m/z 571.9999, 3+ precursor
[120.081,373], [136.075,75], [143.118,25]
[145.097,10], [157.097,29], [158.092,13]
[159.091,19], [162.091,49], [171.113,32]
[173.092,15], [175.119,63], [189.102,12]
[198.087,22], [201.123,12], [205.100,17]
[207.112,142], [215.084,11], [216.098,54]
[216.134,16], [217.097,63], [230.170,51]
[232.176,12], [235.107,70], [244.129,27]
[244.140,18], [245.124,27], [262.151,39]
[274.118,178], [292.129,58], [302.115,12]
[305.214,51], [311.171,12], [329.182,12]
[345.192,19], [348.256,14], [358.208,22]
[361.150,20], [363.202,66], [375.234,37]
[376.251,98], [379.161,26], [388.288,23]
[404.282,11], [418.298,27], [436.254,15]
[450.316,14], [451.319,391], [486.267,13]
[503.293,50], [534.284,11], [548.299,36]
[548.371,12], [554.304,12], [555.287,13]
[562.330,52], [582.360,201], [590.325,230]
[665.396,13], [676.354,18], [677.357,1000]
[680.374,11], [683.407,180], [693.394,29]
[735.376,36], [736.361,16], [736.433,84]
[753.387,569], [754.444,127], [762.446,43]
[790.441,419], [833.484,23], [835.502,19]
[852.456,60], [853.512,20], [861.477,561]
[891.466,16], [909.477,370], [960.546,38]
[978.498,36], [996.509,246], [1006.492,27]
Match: (tmtpro)-AWDIAVATMK(tmtpro)
Probability: 0.99
Other possibilities: none found
PTMs: a TMTpro tag on the N-terminus and a TMTpro tag on K10
Calculated monoisotopic mass: 1712.9781 Da
Mass error: -0.1 ppm
Bond coverage: 9 of 9
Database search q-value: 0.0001
Protein match: Peptidyl-prolyl cis-trans isomerase FKBP4 (Fkbp4, P30416)
Precursor neutral mass: 1712.978 Da
Stretches of unproven order: none
Labelled peaks:
677.357 b3
861.477 b5
790.441 b4
451.319 y1
582.360 y2
683.407 y3
274.118 int WD-CO
754.444 y4
376.251 b1
736.433 y4-H2O
562.330 b2
305.214 intact tag
762.446 a4
960.546 b6
171.113 int AV
143.118 int AV-CO
833.484 a5
853.512 y5
159.091 imm W
835.502 y5-H2O
173.092 int AT
348.256 a1
665.396 y3-H2O
302.115 int WD
145.097 int AT-CO

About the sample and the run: The sample was prepared from Mus musculus. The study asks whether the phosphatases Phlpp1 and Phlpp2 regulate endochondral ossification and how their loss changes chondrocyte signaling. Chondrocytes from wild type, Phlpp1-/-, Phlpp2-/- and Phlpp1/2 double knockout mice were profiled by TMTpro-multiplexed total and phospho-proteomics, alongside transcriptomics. Sample conditions: material: chondrocytes; extract: total protein (unenriched); fraction: 04. Proteolytic enzyme: trypsin. Analysis was carried out on Orbitrap Fusion Lumos.